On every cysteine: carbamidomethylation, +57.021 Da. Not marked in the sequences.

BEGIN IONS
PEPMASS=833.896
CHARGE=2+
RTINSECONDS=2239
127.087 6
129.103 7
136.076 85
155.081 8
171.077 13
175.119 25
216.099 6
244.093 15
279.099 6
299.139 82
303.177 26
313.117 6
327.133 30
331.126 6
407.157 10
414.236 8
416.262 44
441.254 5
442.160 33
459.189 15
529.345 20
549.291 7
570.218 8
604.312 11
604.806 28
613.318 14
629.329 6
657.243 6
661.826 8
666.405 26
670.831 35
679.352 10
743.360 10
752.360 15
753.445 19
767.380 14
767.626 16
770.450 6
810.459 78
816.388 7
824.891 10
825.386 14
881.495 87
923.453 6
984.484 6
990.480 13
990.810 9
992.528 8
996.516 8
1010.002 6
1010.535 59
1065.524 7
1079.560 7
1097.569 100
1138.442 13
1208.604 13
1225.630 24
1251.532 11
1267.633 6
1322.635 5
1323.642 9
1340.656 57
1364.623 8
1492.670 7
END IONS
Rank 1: YYN(deam)QSEAGSHIIQR
Reliability: secure
Lower-ranked matches: none close
Molecular formula: C72H107N21O25
Calculated monoisotopic mass: 1665.7747 Da
Bonds covered: 12 of 13
Measured neutral mass: 1665.777 Da
Order not fixed by the main ion series: G8-S9
What each peak is: Y immonium at 136.076, y1 at 175.119, int(QS) at 216.099, int(N(deam)Q) at 244.093, int(YN(deam)) at 279.099, a2 at 299.139, y2 at 303.177, int(N(deam)QS-H2O) at 313.117, b2 at 327.133, int(N(deam)QS) at 331.126, int(YN(deam)Q) at 407.157, y3 at 416.262, y8^2+ at 441.254, b3 at 442.160, y4 at 529.345, y10^2+ at 549.291, b4 at 570.218, y11-H2O^2+ at 604.312, y11-NH3^2+ at 604.806, y11^2+ at 613.318, y12-H2O^2+ at 661.826, y5 at 666.405, y12^2+ at 670.831, y13-H2O^2+ at 743.360, y13^2+ at 752.360, y7 at 810.459, p-H2O^2+ at 824.891, p-NH3^2+ at 825.386, y8 at 881.495, y9-H2O at 992.528, y9 at 1010.535, y10-H2O at 1079.560, y10 at 1097.569, b10 at 1138.442, y11-NH3 at 1208.604, y11 at 1225.630, b11 at 1251.532, y12-H2O at 1322.635, y12 at 1340.656, b12 at 1364.623, b13 at 1492.670

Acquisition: The sample was sourced from Homo sapiens. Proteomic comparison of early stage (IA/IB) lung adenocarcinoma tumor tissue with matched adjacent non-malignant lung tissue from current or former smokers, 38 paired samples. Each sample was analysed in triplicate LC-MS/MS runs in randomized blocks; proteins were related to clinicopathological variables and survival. The sample: material: lung tissue; clinical group: adjacent non-malignant lung tissue; method: nanoLC-MS/MS, Q Exactive Plus, data-dependent, label-free. Fragmented using HCD.